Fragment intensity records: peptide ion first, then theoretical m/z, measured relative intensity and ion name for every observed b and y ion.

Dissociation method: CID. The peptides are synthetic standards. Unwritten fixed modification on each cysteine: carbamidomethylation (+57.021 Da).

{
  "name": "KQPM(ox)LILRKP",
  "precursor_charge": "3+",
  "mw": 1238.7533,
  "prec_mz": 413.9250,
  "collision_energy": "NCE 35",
  "mz_array": [116.071,129.084,244.166,251.128,257.161,257.179,307.670,313.721,354.214,364.212,370.263,400.267,420.754,443.781,492.307,498.805,501.249,513.351,556.336,562.852,614.333,626.435,727.417,739.519,886.554,996.602],
  "intensity_array": [0.01,0.39,0.08,0.01,0.09,0.09,0.06,0.08,0.04,0.08,0.10,0.16,0.01,0.05,1.00,0.10,0.13,0.73,0.25,0.75,0.23,0.13,0.01,0.05,0.01,0.01],
  "assignment": ["y1","b2++","y2","b4++","b2","y4++","b5++","y5++","b3","b6++","y6++","y3","b7++","y7++","y8++","b8++","b4","y4","y9++","b9++","b5","y5","b6","y6","y7","b8"]
}

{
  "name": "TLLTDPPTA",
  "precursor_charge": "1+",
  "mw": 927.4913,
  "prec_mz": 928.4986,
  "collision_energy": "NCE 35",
  "mz_array": [288.155,328.223,385.208,429.271,500.235,544.298,601.283,641.350,714.367,738.403,839.451],
  "intensity_array": [0.03,0.01,1.00,0.01,0.08,0.01,0.04,0.03,0.08,0.01,0.23],
  "assignment": ["y3","b3","y4","b4","y5","b5","y6","b6","y7","b7","b8"]
}

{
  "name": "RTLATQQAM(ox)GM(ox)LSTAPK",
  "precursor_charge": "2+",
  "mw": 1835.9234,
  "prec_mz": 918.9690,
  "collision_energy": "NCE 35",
  "mz_array": [315.203,371.240,416.250,442.277,484.233,503.282,509.261,537.772,543.325,611.289,616.366,667.831,671.383,711.347,761.871,790.395,797.390,799.442,820.423,840.918,845.916,870.479,967.459,1017.515,1038.496,1074.536,1166.554,1221.571,1294.613,1334.656,1421.688,1466.698,1522.735,1579.782,1593.772,1680.829,1690.825],
  "intensity_array": [0.06,0.06,0.13,0.05,0.01,0.10,0.08,0.02,0.09,0.05,0.13,0.16,0.15,0.17,0.19,0.20,0.17,0.21,0.12,0.09,0.20,0.37,0.08,0.13,0.27,0.13,0.03,0.10,0.05,0.13,0.10,0.03,0.17,0.01,1.00,0.03,0.02],
  "assignment": ["y3","b3","y4","b4","y9++","y5","b9++","b10++","b5","b11++","y6","b12++","b6","b13++","b14++","y15++","b15++","b7","y8","y16++","b16++","b8","y9","b9","y10","b10","y11","b11","y12","b12","b13","y14","b14","y15","b15","y16","b16"]
}

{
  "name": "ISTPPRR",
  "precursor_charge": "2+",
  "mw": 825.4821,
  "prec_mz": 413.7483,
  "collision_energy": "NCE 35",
  "mz_array": [175.119,201.123,263.166,302.171,313.690,331.220,357.206,399.224,428.273,496.277,525.326,626.373,652.378,713.405],
  "intensity_array": [0.08,0.03,0.18,0.01,0.13,1.00,0.58,0.16,0.04,0.27,0.09,0.02,0.05,0.04],
  "assignment": ["y1","b2","y4++","b3","y5++","y2","y6++","b4","y3","b5","y4","y5","b6","y6"]
}

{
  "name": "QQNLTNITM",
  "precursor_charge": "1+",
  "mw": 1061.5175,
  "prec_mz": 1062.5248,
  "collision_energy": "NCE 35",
  "mz_array": [364.190,371.167,478.233,484.251,579.281,585.299,692.365,699.342,806.408,812.426,913.474,934.466],
  "intensity_array": [0.01,0.02,0.03,0.13,0.06,0.17,0.05,0.19,0.16,1.00,0.66,0.03],
  "assignment": ["y3","b3","y4","b4","y5","b5","y6","b6","y7","b7","b8","y8"]
}

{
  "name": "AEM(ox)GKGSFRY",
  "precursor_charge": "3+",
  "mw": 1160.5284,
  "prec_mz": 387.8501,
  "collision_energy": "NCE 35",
  "mz_array": [182.081,201.087,243.129,267.123,286.645,295.634,315.156,338.182,339.150,348.122,405.144,407.714,412.684,481.232,485.251,490.735,533.239,545.753,572.283,590.260,629.304,677.292,814.421],
  "intensity_array": [0.04,0.16,0.01,0.01,0.01,0.01,0.05,0.02,0.02,0.03,0.01,0.14,0.01,1.00,0.03,0.07,0.02,0.27,0.01,0.01,0.04,0.01,0.01],
  "assignment": ["y1","b2","y3++","b5++","y4++","b6++","y5++","y2","b7++","b3","b4","y7++","b8++","y8++","y3","b9++","b5","y9++","y4","b6","y5","b7","y7"]
}